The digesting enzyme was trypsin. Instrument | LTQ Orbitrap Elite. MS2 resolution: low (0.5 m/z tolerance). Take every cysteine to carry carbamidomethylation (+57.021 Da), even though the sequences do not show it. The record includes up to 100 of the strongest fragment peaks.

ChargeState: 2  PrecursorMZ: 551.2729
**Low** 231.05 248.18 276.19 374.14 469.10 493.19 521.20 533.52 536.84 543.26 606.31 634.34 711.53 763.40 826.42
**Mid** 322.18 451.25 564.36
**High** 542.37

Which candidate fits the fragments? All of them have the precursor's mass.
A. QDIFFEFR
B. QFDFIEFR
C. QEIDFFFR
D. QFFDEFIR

Answer: B, QFDFIEFR. Matched b and y ions per candidate: 2 for A, 6 for B, 2 for C and 3 for D.

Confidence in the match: very high
Assigned peaks: a2 = 248.18 | b2 = 276.19 | y2 = 322.18 | b3-NH3 = 374.14 | y3 = 451.25 | b4-NH3 = 521.20 | prec-H2O^2+ = 542.37 | y4 = 564.36 | b5-NH3 = 634.34 | b6-NH3 = 763.40 | y6 = 826.42